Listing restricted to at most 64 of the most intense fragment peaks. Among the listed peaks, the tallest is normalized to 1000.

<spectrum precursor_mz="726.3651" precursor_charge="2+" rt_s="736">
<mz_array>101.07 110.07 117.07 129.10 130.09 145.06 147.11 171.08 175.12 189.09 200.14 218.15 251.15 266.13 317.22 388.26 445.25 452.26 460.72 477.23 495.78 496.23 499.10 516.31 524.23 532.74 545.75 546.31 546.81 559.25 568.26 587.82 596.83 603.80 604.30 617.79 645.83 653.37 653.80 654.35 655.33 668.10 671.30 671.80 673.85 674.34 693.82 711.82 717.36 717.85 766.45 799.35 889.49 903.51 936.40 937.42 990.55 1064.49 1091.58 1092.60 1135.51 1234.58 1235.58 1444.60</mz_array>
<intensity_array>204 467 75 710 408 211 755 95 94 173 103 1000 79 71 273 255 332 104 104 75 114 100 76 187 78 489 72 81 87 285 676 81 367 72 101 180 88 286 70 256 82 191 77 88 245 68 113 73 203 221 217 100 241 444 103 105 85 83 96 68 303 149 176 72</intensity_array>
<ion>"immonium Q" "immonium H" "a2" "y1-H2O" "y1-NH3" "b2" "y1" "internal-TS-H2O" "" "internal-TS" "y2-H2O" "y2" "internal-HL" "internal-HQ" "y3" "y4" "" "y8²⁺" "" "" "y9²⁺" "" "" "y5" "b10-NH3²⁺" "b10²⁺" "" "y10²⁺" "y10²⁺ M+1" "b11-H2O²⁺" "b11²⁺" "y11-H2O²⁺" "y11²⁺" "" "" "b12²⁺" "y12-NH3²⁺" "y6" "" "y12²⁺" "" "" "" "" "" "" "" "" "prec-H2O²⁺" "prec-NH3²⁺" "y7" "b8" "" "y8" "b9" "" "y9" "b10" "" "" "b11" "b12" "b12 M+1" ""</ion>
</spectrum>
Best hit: GSN(+0.98)TTSHLHQAVAK
Match confidence: 99%
Modifications: deamidation on N3; Theoretical neutral mass: 1450.7165 Da; Precursor error: -0.6 ppm; Share of listed intensity explained: 80%; Protein: Cytochrome b-c1 complex subunit 2, mitochondrial (UQCRC2, P22695); Residues: 302-315; Measured neutral mass: 1450.716 Da; Stretches of unproven order: G1-S2

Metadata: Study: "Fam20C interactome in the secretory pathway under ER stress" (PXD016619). The origin of the sample is Homo sapiens. Proteolysis was carried out with trypsin. MS instrument: Q Exactive | fragmentation: HCD.